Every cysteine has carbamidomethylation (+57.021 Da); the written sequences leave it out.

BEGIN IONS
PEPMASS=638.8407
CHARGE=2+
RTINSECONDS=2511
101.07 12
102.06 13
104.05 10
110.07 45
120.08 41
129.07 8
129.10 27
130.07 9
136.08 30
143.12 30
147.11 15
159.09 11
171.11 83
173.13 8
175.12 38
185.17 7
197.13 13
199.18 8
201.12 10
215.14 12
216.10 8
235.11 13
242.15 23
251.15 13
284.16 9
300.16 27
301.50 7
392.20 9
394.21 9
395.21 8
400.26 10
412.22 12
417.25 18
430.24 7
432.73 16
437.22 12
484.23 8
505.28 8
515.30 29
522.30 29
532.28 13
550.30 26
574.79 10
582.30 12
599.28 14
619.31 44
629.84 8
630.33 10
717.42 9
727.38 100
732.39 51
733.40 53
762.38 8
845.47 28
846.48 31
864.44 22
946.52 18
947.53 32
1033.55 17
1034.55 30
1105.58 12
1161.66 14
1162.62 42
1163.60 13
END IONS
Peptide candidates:
  IGELHPDDRPK | 0.99
Precursor mass error: +7.6 ppm
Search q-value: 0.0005
Protein's organism: Homo sapiens
Peak assignments: y(1) 147.11; y(3) 400.26; y(4) 515.30; y(5) 630.33; y(6) 727.38; y(7) 864.44; y(7)^2+ 432.73; y(10) 1163.60; y(10)^2+ 582.30; b(2) 171.11; b(3) 300.16; b(5) 550.30; b(7) 762.38; y(1)-18 129.10; b(5)-18 532.28; a(2) 143.12; a(5) 522.30; p-18^2+ 629.84; E immonium 102.06; H immonium 110.07

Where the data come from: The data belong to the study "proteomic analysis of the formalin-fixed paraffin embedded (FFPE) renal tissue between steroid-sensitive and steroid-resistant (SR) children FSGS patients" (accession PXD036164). Source organism: Homo sapiens. Recorded for this sample: material: kidney biopsy, formalin-fixed paraffin-embedded; clinical group: focal segmental glomerulosclerosis (children). Enzymatic digestion was performed using trypsin. Fragmentation by HCD; spectra measured on Q Exactive HF.